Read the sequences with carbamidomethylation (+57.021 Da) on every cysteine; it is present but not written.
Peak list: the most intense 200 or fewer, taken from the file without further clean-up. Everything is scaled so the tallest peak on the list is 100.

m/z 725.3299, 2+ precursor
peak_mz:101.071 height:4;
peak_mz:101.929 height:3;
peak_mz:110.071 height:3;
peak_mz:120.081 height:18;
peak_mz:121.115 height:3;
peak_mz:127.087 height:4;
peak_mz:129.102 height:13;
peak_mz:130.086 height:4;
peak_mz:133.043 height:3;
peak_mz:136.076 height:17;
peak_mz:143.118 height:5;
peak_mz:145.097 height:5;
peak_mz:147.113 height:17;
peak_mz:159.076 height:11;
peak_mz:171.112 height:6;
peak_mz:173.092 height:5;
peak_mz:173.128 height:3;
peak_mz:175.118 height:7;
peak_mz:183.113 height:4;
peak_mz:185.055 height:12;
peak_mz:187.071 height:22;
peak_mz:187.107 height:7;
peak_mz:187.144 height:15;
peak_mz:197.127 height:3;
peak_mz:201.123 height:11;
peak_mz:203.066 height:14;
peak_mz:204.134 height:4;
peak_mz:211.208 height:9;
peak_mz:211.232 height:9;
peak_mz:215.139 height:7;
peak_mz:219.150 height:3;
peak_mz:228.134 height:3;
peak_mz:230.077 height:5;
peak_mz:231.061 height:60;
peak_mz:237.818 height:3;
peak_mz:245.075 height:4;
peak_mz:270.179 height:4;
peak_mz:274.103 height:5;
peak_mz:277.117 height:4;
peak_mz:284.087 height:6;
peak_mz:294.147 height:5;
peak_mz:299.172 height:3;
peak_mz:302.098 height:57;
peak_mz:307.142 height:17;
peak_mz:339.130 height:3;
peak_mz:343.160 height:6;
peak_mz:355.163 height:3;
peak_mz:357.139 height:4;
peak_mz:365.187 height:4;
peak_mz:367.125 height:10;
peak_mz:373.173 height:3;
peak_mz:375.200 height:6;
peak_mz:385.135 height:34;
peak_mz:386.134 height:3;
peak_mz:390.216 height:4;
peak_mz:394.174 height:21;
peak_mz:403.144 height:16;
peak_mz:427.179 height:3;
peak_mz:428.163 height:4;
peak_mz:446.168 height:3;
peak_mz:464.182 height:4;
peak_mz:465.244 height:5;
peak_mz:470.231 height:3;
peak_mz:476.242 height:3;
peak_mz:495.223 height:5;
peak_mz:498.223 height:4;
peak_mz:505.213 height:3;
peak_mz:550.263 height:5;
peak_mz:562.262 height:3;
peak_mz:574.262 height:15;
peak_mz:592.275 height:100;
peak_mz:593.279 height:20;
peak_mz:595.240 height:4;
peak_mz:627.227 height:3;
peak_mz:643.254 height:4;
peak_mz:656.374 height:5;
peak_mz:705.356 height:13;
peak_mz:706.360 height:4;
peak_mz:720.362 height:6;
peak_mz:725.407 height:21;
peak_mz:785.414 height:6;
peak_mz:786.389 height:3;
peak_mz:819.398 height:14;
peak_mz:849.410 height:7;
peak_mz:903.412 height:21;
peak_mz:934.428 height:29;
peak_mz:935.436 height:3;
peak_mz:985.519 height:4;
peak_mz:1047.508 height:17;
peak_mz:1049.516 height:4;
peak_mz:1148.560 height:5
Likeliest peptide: DDATLDNLPTSCK
How sure: 50%
Competing matches: DDATLDNIPTSCK 50%
These differ only by I and L, which have the same mass.
Neutral mass: 1448.645 Da
Annotated peaks, assuming the first:
129.102: y1-H2O
130.086: y1-NH3
133.043: C(cam) immonium
145.097: int AT-CO
147.113: y1
159.076: int DA-CO
173.092: int AT
187.071: int DA
187.144: int TL-CO
197.127: int TL-H2O
203.066: a2
215.139: int TL
228.134: int NL
230.077: int DN
231.061: b2
274.103: a3
284.087: b3-H2O
302.098: b3
307.142: y2
343.160: int LDN
385.135: b4-H2O
386.134: b4-H2O 13C
394.174: y3
403.144: b4
446.168: int PTSC
495.223: y4
498.223: b5-H2O
574.262: y5-H2O
592.275: y5
593.279: y5 13C
705.356: y6
706.360: y6 13C
819.398: y7
934.428: y8
935.436: y8 13C
1047.508: y9
1148.560: y10

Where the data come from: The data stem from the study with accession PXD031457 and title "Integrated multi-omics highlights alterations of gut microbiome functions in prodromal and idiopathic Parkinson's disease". Conditions of this sample: organism: human gut metagenome; material: feces. For digestion, trypsin was used. Instrument | Q Exactive HF.